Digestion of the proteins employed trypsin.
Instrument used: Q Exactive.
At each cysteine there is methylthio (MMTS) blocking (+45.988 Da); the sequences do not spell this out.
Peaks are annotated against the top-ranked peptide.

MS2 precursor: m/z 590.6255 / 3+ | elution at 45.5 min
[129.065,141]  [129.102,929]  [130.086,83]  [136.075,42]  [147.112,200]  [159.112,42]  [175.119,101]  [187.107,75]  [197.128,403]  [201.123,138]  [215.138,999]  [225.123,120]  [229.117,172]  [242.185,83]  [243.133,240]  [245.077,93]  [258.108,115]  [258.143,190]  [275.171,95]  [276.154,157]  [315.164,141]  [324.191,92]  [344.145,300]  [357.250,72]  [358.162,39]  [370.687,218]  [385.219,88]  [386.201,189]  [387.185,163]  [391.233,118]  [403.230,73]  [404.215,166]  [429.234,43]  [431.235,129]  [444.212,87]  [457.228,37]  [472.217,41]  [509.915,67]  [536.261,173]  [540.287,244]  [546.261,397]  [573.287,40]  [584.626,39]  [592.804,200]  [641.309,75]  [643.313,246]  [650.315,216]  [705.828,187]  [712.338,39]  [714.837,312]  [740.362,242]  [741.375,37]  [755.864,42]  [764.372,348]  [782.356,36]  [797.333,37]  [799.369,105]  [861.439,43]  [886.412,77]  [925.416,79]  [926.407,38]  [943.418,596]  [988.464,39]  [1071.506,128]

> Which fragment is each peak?
a2 at 215.138 | y1-H2O at 129.102 | y9 at 943.418 | y14++ at 764.372 | y13++ at 714.837 | int(VED) at 344.145 | y4 at 540.287 | b2 at 243.133 | y12++ at 650.315 | y1 at 147.112 | y11++ at 592.804 | y2-NH3 at 258.143 | y3-NH3 at 386.201 | y13-H2O++ at 705.828 | y10++ at 536.261 | int(VE) at 229.117 | int(VE-CO) at 201.123 | y10 at 1071.506 | b2-H2O at 225.123 | y7 at 799.369 | y2 at 275.171 | int(ED) at 245.077 | b3-H2O at 324.191 | y3-H2O at 385.219 | int(LK) at 242.185 | y1-NH3 at 130.086 | y9-H2O at 925.416 | y8 at 886.412 | y12-H2O++ at 641.309 | y3 at 403.230 | y14+++ at 509.915 | y14-NH3++ at 755.864 | y9++ at 472.217 | int(EDL) at 358.162 | y6 at 712.338 | p-H2O+++ at 584.626 | y9-NH3 at 926.407 | int(IVED) at 457.228

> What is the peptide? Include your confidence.
1. EIVEDLKGSSGDHQQK (confidence 0.99)